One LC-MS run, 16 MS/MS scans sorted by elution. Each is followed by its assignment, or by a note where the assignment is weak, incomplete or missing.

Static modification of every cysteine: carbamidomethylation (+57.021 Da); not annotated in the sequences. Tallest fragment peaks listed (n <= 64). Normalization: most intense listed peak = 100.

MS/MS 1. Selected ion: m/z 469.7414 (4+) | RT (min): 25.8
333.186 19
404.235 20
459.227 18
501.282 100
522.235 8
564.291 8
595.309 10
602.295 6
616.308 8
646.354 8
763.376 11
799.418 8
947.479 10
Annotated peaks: y3 at 333.186; b12+++ at 459.227; y5 at 501.282; y16+++ at 602.295; y6 at 616.308; y7 at 763.376
Best hit: ADDKYHGVVKFDPATGR (prob. 90%)

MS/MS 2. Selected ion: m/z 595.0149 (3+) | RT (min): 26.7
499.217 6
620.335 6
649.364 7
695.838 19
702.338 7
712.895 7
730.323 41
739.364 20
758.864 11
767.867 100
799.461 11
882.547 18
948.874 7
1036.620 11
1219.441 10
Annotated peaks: b15++ at 712.895; y16++ at 799.461; y9 at 882.547; y11 at 1036.620
Best hit: GKGTQFKGPPAVGQALVK (prob. 60%); another sequence or form (prob. 40%)

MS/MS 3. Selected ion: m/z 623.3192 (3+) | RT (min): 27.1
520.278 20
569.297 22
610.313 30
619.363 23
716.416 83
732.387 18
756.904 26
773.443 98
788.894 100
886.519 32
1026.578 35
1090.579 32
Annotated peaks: y5 at 619.363; y6 at 716.416; y14-CH4SO++ at 756.904; y7 at 773.443; y14++ at 788.894; y8 at 886.519; y10-CH4SO at 1026.578; y10 at 1090.579
Best hit: YKDDQKGM(ox)IGPVMITR (prob. 90%)

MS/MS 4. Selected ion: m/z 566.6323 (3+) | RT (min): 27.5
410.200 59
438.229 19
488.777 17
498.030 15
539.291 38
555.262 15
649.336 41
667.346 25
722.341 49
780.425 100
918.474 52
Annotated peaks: b7++ at 410.200; y3 at 438.229; y8++ at 488.777; y4 at 539.291; y5-H2O at 649.336; y5 at 667.346; b6 at 722.341; y6 at 780.425; b8 at 918.474
Best hit: VSKDYEPVIQTYQK (prob. 90%)

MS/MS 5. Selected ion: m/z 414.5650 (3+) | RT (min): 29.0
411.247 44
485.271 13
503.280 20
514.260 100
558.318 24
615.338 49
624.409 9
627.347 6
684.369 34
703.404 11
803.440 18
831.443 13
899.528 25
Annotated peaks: y3 at 411.247; b4 at 514.260; y4 at 558.318; y5 at 615.338; b5 at 627.347; b6 at 684.369; a7 at 803.440; b7 at 831.443
Best hit: RLEDLGFHVR (prob. 90%)

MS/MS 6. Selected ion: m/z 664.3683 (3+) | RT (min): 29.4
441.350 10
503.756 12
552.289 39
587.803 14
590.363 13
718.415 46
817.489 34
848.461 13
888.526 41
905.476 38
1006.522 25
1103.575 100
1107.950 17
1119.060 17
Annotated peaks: y9++ at 503.756; y10++ at 552.289; y11++ at 587.803; y5 at 590.363; b6 at 718.415; b7 at 817.489; y7 at 848.461; b8 at 888.526; y8 at 905.476; y9 at 1006.522; y10 at 1103.575
Best hit: KTEIVFVAPTGEEISSRK (prob. 90%)

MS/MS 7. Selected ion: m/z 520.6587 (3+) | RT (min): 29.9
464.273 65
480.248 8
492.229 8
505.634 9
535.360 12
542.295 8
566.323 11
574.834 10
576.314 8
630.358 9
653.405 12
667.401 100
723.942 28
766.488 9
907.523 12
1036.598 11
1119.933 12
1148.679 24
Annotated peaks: y4 at 535.360; y10-NH3++ at 566.323; y10++ at 574.834; y12++ at 667.401; y13++ at 723.942; y8 at 907.523; y10 at 1148.679
Best hit: LIGKLQDGTVFLKK (prob. 90%)

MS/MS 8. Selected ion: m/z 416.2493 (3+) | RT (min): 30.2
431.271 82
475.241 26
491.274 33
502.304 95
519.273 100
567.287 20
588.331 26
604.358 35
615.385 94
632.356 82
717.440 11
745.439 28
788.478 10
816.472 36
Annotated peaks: y5 at 431.271; a4 at 491.274; y6 at 502.304; b4 at 519.273; a5 at 604.358; y7 at 615.385; b5 at 632.356; a6 at 717.440; b6 at 745.439; a7 at 788.478; b7 at 816.472
Best hit: FRNTILALGGGK (prob. 90%)

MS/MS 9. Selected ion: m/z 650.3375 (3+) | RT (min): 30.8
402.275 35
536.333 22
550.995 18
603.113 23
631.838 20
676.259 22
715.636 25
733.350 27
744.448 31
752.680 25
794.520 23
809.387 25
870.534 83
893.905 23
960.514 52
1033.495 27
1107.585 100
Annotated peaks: y3 at 402.275; y6 at 744.448; y8 at 960.514; y9 at 1107.585
Best hit: QKWGDQVFSENLDVRK (prob. 90%)

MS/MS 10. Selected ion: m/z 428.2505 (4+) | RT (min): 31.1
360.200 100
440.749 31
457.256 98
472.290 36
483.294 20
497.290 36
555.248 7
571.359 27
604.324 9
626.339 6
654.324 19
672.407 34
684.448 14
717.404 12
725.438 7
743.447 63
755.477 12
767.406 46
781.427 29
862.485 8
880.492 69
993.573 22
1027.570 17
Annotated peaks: y4 at 360.200; b8++ at 440.749; y5 at 457.256; b9++ at 497.290; y6 at 604.324; y7 at 717.404; b7 at 781.427; b8-H2O at 862.485; b8 at 880.492; b9 at 993.573
Best hit: LLDSKSHVLLFPGGAR (prob. 90%)

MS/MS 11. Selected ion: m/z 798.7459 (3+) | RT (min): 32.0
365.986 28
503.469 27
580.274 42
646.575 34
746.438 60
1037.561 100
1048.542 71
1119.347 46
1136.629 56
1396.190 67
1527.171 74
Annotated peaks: b11++ at 580.274; y6 at 746.438; y8 at 1037.561; y9 at 1136.629
Best hit: DAIDTKNQADSVVYQTEKQLK (prob. 60%); another sequence or form (prob. 40%)

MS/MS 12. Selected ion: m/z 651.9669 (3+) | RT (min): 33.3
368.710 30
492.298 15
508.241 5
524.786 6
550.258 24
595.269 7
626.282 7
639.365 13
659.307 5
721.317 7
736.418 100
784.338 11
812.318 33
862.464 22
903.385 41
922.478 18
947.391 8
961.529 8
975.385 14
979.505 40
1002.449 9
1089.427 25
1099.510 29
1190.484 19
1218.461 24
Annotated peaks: y6++ at 368.710; y4 at 492.298; b4 at 508.241; b5 at 595.269; y5 at 639.365; y6 at 736.418; b7 at 812.318; y8 at 922.478; a8 at 947.391; b8 at 975.385; y9 at 979.505; b10 at 1089.427; a11 at 1190.484; b11 at 1218.461
Best hit: RMYGSGCYGGEPFFVAR (prob. 99%)

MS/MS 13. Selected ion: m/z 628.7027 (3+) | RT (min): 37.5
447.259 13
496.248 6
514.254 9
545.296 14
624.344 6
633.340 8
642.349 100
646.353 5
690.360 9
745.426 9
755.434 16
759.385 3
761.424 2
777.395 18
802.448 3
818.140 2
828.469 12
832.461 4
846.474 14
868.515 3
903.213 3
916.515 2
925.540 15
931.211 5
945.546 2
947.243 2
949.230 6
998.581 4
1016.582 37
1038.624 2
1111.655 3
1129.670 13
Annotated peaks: y5 at 545.296; y6-H2O at 624.344; y6 at 642.349; b6 at 646.353; b7 at 745.426; y7 at 755.434; b8-H2O at 828.469; b8 at 846.474; y8 at 868.515; y9 at 925.540; b10-H2O at 998.581; b10 at 1016.582; y10 at 1038.624; b11-H2O at 1111.655; b11 at 1129.670
Best hit: ALAKDFVTLGLLPPTAEK (prob. 90%)

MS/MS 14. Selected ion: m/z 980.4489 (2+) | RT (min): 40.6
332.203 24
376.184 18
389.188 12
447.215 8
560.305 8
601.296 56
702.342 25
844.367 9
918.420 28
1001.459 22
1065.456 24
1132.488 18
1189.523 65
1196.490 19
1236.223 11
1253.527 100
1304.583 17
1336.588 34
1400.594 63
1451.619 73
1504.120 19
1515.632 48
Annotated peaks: b3 at 332.203; b5 at 560.305; y5 at 601.296; y6 at 702.342; y8 at 918.420; y9-CH4SO at 1001.459; y9 at 1065.456; y11-CH4SO at 1189.523; y10 at 1196.490; y11 at 1253.527; y12-CH4SO at 1336.588; y12 at 1400.594; y13-CH4SO at 1451.619; y13 at 1515.632
Best hit: LAFLDFGMM(ox)SETPEEAR (prob. 98%)

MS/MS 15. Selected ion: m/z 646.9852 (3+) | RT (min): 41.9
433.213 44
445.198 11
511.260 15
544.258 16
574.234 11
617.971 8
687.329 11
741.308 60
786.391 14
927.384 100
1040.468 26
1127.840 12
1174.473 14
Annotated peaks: y5 at 511.260; b5 at 544.258; y7 at 741.308; b7 at 786.391; y8 at 927.384; y9 at 1040.468
Best hit: IVSDEIELLWDDGYGSK (prob. 90%)

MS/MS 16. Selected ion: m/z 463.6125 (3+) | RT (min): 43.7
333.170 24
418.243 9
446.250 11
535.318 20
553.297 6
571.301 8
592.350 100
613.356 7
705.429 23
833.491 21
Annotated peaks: y5 at 535.318; y6 at 592.350; b6 at 613.356; y7 at 705.429; y9 at 833.491
Best hit: SLEILGALGGFALK (prob. 90%)

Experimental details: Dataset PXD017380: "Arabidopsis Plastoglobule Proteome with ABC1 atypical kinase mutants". Derived from Arabidopsis thaliana. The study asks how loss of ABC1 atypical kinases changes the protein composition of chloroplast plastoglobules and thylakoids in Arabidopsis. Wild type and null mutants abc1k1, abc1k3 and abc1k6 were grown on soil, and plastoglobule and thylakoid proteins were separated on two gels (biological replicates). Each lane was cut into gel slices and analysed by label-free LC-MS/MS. Recorded for this sample: strain: Col-0; time: 2.5 weeks growth; medium: soil, 16 hour photoperiod. Proteins were digested with trypsin. Instrument = Q Exactive.